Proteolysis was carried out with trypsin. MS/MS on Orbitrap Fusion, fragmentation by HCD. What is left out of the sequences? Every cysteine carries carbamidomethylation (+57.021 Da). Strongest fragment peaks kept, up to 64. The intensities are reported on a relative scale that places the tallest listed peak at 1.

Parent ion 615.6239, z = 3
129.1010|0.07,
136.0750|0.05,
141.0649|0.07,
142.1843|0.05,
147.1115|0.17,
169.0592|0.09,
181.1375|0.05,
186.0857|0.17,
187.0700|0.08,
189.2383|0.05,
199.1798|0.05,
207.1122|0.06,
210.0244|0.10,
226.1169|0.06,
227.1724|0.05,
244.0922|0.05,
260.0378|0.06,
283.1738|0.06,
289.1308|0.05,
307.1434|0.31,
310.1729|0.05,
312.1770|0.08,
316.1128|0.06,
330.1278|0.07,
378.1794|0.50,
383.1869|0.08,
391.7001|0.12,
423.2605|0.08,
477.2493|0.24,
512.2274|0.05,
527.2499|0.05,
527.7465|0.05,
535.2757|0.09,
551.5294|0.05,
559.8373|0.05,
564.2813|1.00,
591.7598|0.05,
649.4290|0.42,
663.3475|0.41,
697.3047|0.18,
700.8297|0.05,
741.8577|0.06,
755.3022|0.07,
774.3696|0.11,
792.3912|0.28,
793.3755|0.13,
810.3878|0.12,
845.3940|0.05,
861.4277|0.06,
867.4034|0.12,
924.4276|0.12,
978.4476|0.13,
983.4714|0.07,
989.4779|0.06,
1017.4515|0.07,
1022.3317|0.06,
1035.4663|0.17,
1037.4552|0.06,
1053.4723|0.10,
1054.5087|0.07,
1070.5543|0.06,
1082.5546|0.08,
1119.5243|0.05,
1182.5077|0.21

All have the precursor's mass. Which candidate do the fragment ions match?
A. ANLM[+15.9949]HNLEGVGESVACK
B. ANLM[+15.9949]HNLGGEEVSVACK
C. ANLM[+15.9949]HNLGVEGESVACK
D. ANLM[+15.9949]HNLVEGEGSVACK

B
Tally of matched b and y ions: 9 for A, 18 for B, 11 for C and 9 for D.

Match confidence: almost certain
Peak annotations: 129.10 is y(1)-H2O; 147.11 is y(1); 169.06 is b(2)-NH3; 186.09 is b(2); 187.07 is GE internal; 244.09 is GGE internal; 289.13 is y(2)-H2O; 307.14 is y(2); 316.11 is GEE internal; 378.18 is y(3); 477.25 is y(4); 512.23 is NLM[+15.9949]H internal; 527.25 is b(10)^2; 527.75 is b(10)^2 iso1; 564.28 is y(5); 591.76 is b(11)^2; 663.35 is y(6); 697.30 is b(6); 774.37 is y(7)-H2O; 792.39 is y(7); 793.38 is b(7)-NH3; 810.39 is b(7); 867.40 is b(8); 924.43 is b(9); 978.45 is y(9); 989.48 is b(10)-CH4SO; 1017.45 is y(10)-H2O; 1035.47 is y(10); 1053.47 is b(10); 1182.51 is b(11)